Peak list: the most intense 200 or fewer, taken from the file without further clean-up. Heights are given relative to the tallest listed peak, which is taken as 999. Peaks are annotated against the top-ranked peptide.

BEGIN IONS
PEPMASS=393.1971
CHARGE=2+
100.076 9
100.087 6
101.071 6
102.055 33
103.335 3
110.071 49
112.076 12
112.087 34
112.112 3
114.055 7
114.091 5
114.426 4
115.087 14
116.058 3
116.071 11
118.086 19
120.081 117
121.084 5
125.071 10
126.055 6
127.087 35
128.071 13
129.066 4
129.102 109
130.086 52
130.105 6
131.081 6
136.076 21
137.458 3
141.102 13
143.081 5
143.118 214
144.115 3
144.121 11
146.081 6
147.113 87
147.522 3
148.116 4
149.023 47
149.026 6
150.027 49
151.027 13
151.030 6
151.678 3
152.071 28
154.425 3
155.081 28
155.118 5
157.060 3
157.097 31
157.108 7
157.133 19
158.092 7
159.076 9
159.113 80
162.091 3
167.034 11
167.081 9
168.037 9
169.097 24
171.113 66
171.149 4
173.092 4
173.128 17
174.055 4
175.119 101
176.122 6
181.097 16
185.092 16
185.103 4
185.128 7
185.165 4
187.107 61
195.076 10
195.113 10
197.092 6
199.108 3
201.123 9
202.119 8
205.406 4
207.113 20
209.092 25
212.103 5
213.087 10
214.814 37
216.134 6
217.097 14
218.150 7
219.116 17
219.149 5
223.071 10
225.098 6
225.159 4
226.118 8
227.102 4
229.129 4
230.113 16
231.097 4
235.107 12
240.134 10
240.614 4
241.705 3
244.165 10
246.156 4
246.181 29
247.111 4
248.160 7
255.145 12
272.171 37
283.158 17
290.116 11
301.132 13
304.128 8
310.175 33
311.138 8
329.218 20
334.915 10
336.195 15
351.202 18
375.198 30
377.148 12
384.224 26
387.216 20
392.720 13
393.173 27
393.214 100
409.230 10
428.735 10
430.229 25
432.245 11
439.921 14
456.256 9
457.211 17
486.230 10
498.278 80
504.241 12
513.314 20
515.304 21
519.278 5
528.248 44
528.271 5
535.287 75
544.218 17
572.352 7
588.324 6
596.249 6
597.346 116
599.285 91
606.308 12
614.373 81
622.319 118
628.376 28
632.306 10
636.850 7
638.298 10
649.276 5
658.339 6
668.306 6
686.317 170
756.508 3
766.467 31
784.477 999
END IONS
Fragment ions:
| m/z | ion |
|---|---|
| 686.317 | y6+ |
| 622.319 | y6-CH4SO+ |
| 129.102 | y1-H2O+ |
| 393.214 | y3-CH4SO+ |
| 599.285 | y5+ |
| 147.113 | y1+ |
| 159.113 | a2+ |
| 535.287 | y5-CH4SO+ |
| 187.107 | b2+ |
| 130.086 | y1-NH3+ |
| 528.248 | y4+ |
| 310.175 | y2+ |
| 169.097 | b2-H2O+ |
| 136.076 | imm(Y) |
| 457.211 | y3+ |
| 240.134 | b3-H2O+ |
| 130.105 | y1-H2O+ iso1 |
| 668.306 | y6-H2O+ |
| 148.116 | y1+ iso1 |
Best candidate: VSAAM(+15.99)YK
Confidence in the match: 0.98
Also possible: none
PTMs: oxidation on M5
Molecular formula: C34H56N8O11S
Calculated monoisotopic mass: 784.3789 Da
Backbone bonds with an ion: 6 of 6
Neutral mass: 784.380 Da

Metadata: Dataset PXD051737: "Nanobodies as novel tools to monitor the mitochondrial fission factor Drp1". The biological source of the sample is Homo sapiens. Protein cleavage by trypsin. Mass spectrometer used: Q Exactive HF. Multiply charged fragments may be listed at their singly charged m/z, since the data were charge-deconvoluted.